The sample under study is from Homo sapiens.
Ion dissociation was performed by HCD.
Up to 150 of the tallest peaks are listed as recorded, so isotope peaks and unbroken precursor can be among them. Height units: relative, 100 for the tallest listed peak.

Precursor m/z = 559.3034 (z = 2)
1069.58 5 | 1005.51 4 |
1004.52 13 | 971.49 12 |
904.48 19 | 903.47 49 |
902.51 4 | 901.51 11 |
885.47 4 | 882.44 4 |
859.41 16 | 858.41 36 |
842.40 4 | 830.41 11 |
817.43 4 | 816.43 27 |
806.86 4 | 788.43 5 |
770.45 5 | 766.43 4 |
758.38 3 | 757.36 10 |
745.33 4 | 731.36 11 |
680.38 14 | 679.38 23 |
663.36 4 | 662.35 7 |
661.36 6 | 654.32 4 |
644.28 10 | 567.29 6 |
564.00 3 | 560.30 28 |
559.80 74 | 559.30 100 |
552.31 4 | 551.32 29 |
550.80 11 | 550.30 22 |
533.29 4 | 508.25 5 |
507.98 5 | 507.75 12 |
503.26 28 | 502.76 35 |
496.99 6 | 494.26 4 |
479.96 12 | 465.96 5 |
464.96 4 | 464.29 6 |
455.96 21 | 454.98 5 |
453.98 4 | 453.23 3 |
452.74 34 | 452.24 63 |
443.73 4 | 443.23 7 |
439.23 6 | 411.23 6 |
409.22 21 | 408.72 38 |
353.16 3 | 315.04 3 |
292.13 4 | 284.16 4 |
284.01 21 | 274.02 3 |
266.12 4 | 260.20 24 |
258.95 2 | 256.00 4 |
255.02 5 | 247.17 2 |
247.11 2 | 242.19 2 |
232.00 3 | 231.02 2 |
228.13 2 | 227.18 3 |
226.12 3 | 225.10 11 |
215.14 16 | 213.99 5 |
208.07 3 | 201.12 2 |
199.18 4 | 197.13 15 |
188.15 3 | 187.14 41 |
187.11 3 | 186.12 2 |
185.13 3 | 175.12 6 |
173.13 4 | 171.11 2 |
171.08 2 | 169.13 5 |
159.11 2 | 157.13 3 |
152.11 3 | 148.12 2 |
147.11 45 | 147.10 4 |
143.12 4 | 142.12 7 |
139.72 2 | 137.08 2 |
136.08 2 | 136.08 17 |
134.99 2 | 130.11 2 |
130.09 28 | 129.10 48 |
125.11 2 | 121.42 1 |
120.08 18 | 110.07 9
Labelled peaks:
110.07,H immonium
120.08,F immonium
129.10,y1-H2O
130.09,y1-NH3
130.11,y1-H2O isotope
147.11,y1
148.12,y1 isotope
187.14,a2
188.15,a2 isotope
197.13,b2-H2O
215.14,b2
225.10,int SH
242.19,y2-H2O
260.20,y2
266.12,int HQ
284.16,b3-H2O
292.13,int SGF
353.16,int SHQ
408.72,y7++
409.22,y7++ isotope
411.23,a4
439.23,b4
443.23,y8-H2O++
443.73,y8-H2O++ isotope
452.24,y8++
452.74,y8++ isotope
464.29,y4
502.76,y9++
503.26,y9++ isotope
550.30,precursor-H2O++
550.80,precursor-H2O++ isotope
551.32,y5
559.30,precursor++
559.80,precursor++ isotope
567.29,b5
654.32,b6
661.36,y6-H2O
662.35,y6-NH3
679.38,y6
680.38,y6 isotope
816.43,y7
830.41,a8
858.41,b8
859.41,b8 isotope
903.47,y8
904.48,y8 isotope
971.49,b9
1004.52,y9
Candidate: LTSHQSGFLK [firm, 99%]
Modified residues: none | Calculated mass: 1116.5928 Da | Precursor error: -0.5 ppm | Explained intensity: 73% | Cleavages seen: 8 of 9 | Measured neutral mass: 1116.592 Da | Order not shown by the fragments: G7-F8